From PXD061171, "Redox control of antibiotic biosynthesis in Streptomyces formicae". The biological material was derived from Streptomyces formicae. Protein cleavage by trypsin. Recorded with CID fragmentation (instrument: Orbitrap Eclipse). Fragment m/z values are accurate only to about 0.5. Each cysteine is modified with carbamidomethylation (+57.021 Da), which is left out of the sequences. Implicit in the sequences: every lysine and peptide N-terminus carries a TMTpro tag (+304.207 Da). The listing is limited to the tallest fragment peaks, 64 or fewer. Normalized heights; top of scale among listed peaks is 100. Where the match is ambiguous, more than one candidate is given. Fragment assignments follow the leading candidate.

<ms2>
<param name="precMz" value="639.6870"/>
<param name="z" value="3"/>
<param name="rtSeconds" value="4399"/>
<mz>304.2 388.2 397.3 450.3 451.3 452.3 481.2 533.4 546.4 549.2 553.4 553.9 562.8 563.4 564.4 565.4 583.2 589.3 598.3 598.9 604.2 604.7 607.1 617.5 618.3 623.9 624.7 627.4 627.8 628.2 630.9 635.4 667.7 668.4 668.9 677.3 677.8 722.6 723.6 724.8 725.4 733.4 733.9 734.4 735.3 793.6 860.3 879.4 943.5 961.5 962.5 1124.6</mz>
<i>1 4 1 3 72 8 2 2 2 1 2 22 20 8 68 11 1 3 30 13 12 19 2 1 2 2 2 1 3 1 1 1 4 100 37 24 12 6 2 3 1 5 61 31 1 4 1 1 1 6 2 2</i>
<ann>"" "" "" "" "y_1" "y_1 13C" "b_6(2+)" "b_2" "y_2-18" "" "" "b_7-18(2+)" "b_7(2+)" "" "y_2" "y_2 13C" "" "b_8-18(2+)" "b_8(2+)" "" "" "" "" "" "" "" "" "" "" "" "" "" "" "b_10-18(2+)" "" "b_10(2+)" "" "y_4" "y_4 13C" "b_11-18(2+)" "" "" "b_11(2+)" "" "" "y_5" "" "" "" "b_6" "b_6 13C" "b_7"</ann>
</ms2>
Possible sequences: {"LDPDDTYASALK": "firm, 99%"}
Calculated monoisotopic mass: 1916.0388 Da; Matched intensity: 72%; Backbone bonds with an ion: 6 of 11; Protein match: OpcA, an allosteric effector of glucose-6-phosphate dehydrogenase, actinobacterial (KY5_1862, A0A291Q515); Protein's organism: Streptomyces formicae; Neutral mass: 1916.039 Da; Residues whose order the peaks leave open: L1-D2, P3-T6, S9-A10